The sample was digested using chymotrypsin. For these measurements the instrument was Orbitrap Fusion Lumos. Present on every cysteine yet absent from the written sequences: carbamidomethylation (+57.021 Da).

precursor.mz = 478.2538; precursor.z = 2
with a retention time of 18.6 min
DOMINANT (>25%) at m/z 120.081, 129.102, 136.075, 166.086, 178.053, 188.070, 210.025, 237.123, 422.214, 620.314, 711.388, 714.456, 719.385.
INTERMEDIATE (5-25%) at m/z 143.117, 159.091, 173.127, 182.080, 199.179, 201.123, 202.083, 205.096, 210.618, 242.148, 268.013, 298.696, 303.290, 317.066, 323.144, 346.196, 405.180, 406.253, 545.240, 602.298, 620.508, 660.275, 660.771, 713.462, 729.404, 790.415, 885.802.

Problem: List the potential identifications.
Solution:
1. QGHVPTVAF (99%)

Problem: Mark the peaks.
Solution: 166.086 y1; 237.123 y2; 323.144 b3; 422.214 b4; 620.314 b6; 719.385 b7; 790.415 b8; 602.298 b6-H2O; 120.081 Imm-F

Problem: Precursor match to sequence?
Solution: Taking 478.2534 as the calculated m/z, the error equals +0.8 ppm.

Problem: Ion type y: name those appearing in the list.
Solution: y1 and y2.

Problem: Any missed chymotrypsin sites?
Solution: It has none.